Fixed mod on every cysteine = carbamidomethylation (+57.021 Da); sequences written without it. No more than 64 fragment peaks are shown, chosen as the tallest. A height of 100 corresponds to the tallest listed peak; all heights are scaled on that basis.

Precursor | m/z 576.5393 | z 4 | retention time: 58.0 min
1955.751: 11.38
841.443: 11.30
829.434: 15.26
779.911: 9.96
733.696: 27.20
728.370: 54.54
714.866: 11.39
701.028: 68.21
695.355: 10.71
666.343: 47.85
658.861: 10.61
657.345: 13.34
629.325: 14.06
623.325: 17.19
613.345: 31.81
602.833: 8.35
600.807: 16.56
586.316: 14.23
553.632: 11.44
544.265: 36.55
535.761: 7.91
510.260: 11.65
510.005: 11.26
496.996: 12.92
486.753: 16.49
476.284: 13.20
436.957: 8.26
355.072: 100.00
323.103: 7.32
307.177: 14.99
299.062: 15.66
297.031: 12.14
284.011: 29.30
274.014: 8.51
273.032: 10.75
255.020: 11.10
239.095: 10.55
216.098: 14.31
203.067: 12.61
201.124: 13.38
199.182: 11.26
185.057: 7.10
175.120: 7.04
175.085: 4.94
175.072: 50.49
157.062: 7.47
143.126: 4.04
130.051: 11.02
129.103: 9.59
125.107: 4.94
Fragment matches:
175.120 y1 +R
476.284 y4 +TSI
613.345 y5 +H
307.177 y5^2
728.370 y6 +D
486.753 y8^2 +MI
544.265 y9^2 +D
600.807 y10^2 +L
657.345 y11^2 +L
714.866 y12^2 +D
829.434 y14^2 +TK
586.316 y15^3 +V
629.325 y16^3 +E
701.028 y18^3 +SQ
203.067 b2 +N(deam)S
185.057 b2-H2O
175.072 a2
201.124 internal VT
216.098 internal SQ
Top hit: N(deam)SSQEVTKDLLDMIDHTSIR
Confidence: strong, 95%
Elemental formula: C95H159N27O37S | Error: +7.4 ppm | Explained intensity: 47% | Bond coverage: 13 of 19 | Protein's organism: Homo sapiens | Precursor neutral mass: 2302.128 Da | Order not fixed by the main ion series: N1-S2, S3-Q4, T7-K8, M13-I14, T17-I19

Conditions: Sample organism: Homo sapiens. Tandem mass spectra were obtained by HCD.